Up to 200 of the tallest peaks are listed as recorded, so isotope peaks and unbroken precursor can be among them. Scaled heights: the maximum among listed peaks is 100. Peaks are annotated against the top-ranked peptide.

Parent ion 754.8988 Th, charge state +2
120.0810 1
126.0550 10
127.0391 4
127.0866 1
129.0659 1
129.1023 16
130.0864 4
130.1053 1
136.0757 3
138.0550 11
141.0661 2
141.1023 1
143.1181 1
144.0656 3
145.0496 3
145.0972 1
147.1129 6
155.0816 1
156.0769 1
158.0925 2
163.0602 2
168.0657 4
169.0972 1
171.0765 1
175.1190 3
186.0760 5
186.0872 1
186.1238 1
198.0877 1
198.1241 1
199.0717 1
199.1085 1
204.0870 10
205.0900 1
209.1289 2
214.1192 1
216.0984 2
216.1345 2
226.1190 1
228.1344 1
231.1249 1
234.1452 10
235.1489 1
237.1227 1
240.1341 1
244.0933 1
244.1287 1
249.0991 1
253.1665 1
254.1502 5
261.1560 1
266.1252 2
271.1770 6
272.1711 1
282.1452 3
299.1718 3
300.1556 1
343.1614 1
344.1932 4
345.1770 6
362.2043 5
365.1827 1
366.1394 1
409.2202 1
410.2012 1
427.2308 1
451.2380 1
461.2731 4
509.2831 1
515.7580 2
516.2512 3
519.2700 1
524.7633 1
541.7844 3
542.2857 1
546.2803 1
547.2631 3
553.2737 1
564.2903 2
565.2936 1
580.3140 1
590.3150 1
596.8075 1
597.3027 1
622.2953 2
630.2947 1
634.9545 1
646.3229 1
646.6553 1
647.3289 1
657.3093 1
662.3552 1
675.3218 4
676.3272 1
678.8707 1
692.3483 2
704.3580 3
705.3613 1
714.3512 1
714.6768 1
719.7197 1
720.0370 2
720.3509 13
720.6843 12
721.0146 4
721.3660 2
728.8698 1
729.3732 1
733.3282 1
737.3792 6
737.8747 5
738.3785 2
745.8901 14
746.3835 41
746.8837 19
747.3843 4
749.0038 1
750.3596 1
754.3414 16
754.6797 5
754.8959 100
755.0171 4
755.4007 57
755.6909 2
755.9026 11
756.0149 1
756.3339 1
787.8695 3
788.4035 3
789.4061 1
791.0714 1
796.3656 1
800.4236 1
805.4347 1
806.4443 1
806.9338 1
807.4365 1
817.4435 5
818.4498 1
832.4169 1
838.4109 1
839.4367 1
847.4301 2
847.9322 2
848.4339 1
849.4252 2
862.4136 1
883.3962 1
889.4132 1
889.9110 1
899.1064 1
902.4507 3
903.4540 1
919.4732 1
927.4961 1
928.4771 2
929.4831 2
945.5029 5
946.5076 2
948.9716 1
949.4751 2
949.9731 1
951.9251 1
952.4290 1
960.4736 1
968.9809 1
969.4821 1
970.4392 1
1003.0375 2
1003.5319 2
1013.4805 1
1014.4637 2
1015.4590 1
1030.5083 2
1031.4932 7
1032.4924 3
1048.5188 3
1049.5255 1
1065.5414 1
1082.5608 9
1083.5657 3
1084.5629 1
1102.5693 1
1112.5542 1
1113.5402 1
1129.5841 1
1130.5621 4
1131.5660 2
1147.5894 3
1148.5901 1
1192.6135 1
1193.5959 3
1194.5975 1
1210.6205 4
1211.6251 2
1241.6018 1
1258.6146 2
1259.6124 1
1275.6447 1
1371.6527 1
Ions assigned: no ion series assigned
Likeliest peptide: not identified
Measured neutral mass: 1507.783 Da

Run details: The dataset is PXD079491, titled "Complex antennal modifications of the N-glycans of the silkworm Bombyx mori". Sample source (organism): Bombyx mori. Proteins were subjected to digestion with trypsin. Tandem mass spectra were obtained on Q Exactive HF by means of HCD fragmentation.